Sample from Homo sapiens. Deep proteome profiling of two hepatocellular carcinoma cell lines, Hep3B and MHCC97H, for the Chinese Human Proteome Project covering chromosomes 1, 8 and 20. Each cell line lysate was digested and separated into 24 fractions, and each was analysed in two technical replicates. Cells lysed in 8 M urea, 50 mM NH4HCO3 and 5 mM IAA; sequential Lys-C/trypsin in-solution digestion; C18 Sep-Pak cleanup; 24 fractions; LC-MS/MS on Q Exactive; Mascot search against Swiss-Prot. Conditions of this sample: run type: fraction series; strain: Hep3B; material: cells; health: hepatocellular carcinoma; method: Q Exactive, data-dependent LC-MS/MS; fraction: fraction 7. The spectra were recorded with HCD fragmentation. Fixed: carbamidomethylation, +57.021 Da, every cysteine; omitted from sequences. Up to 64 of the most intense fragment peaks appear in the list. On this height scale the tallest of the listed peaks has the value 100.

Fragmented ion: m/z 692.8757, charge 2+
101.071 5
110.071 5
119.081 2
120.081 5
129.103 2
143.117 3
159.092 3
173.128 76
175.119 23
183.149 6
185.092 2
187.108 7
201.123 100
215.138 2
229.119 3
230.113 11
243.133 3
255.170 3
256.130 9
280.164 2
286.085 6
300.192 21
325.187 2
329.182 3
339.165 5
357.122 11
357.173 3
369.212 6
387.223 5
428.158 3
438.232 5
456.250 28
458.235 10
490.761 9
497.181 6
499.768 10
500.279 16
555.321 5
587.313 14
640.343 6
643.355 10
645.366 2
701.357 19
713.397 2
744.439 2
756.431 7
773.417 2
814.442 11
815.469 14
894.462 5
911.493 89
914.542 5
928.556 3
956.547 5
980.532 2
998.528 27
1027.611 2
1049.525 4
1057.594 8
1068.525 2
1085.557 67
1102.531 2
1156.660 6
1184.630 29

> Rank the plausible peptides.
#1 SIVSSPLNSPLDR (prob. 0.99)

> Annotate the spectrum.
b2 (201.123), y8 (911.493), a2 (173.128), y10 (1085.557), y11 (1184.630), y8^2 (456.250), y9 (998.528), y1 (175.119), b3 (300.192), y6 (701.357), y4 (500.279), y5 (587.313), y7 (814.442), y9^2 (499.768), y9-18^2 (490.761), VS internal (187.108), b4-18 (369.212), y8-17 (894.462), b4 (387.223), LD internal (229.119), y10-17 (1068.525), SP internal (185.092), PLN internal (325.187)

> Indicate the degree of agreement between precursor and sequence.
+0.8 ppm, based on a calculated m/z of 692.8752.

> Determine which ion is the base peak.
The peak at m/z 201.123 belongs to b2, i.e. the first 2 residues (SI), charge 1+.

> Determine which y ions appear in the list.
y1, y4, y5, y6, y7, y8, y9, y10 and y11.